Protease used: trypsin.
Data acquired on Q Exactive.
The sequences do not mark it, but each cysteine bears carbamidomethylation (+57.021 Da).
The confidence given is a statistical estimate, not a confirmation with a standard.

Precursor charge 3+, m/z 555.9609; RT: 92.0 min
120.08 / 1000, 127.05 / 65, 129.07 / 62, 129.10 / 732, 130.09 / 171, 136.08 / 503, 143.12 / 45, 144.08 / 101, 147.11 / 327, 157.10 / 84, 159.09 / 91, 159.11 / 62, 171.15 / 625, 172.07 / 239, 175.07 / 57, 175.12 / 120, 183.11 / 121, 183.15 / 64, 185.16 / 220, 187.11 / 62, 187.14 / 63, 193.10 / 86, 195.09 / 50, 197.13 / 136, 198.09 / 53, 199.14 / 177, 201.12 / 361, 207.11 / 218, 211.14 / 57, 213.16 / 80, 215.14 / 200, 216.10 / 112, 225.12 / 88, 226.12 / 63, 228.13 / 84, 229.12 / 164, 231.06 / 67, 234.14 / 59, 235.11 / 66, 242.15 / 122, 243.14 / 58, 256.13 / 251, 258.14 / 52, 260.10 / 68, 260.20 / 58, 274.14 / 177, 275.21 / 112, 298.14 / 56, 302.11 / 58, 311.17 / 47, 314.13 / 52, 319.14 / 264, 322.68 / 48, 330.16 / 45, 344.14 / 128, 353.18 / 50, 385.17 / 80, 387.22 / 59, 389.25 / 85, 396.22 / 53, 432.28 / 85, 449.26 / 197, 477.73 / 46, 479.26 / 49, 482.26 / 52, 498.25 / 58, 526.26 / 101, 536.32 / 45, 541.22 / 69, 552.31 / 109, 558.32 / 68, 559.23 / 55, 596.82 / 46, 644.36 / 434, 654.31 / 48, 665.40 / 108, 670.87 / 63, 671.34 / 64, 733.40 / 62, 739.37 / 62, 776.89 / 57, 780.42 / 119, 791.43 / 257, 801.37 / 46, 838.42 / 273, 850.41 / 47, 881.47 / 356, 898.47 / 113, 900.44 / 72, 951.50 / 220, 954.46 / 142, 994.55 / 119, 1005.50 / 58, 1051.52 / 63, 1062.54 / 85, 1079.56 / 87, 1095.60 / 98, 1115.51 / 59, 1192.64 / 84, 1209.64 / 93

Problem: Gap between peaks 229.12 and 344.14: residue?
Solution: The residue mass of aspartate (D) is 115.03, which matches the gap of 115.02.

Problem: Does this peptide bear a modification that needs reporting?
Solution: Negative.

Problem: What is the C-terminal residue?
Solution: Lysine (K).

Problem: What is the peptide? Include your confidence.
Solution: IDDINTLTDLYNKK
Certainty: very strong

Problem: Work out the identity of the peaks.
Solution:
129.10 y_1-H2O+
130.09 y_1-NH3+
136.08 Imm-Y
147.11 y_1+
201.12 a_2+
229.12 b_2+
275.21 y_2+
330.16 int(LTD)
344.14 b_3+
389.25 y_3+
552.31 y_4+
654.31 b_6-H2O+
665.40 y_5+
776.89 y_13++
780.42 y_6+
881.47 y_7+
994.55 y_8+
1095.60 y_9+
1209.64 y_10+
Another precursor seems to contribute: NGFFPDTALK (2+), giving b_2+ 172.07, y_2+ 260.20, b_3+ 319.14, y_4+ 432.28, y_6+ 644.36, y_7+ 791.43